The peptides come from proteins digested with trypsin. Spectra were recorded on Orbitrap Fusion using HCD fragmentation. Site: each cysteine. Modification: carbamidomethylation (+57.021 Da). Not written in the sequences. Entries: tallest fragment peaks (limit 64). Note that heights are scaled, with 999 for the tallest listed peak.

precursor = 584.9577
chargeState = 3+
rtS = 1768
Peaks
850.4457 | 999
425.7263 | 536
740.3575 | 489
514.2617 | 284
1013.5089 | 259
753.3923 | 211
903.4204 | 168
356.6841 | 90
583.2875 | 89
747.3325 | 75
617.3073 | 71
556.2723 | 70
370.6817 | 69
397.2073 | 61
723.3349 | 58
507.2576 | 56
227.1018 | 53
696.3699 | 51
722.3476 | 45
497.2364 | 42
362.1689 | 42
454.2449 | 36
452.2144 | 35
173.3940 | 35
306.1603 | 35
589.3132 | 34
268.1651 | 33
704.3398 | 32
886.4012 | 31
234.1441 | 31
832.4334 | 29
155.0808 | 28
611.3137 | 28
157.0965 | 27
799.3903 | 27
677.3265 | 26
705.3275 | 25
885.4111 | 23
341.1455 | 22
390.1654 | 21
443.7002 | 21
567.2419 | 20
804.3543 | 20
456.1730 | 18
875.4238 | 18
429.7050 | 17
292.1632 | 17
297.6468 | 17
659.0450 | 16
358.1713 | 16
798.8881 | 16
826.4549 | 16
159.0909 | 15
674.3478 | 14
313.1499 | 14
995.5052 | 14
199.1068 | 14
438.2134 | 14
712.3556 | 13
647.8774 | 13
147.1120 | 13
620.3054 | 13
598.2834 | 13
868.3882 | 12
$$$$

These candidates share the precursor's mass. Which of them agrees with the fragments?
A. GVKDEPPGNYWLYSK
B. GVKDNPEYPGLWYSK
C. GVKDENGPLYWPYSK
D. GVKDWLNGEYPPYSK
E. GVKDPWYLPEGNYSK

GVKDNPEYPGLWYSK, choice B.

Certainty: confident, 99%
Interpreted peaks: 147.1120 y1 | 155.0808 internal PG | 157.0965 b2 | 159.0909 imm. W | 199.1068 y3(2+) | 227.1018 internal PE | 234.1441 y2 | 268.1651 b3-NH3 | 297.6468 b6-NH3(2+) | 306.1603 b6(2+) | 341.1455 internal NPE | 358.1713 internal KDN | 362.1689 b7-NH3(2+) | 370.6817 b7(2+) | 390.1654 internal PEY | 397.2073 y3 | 425.7263 y7(2+) | 443.7002 b8-NH3(2+) | 452.2144 b8(2+) | 454.2449 internal PGLW | 456.1730 internal DNPE | 497.2364 b5-NH3 | 507.2576 y8(2+) | 514.2617 b5 | 583.2875 y4 | 611.3137 b6 | 617.3073 internal PGLWY | 620.3054 y10(2+) | 677.3265 y11(2+) | 696.3699 y5 | 704.3398 internal PGLWYS | 722.3476 b7-H2O | 723.3349 b7-NH3 | 740.3575 b7 | 753.3923 y6 | 798.8881 y13(2+) | 799.3903 y13(2+) M+1 | 832.4334 y7-H2O | 850.4457 y7 | 875.4238 a8 | 885.4111 b8-H2O | 886.4012 b8-NH3 | 903.4204 b8 | 995.5052 y8-H2O | 1013.5089 y8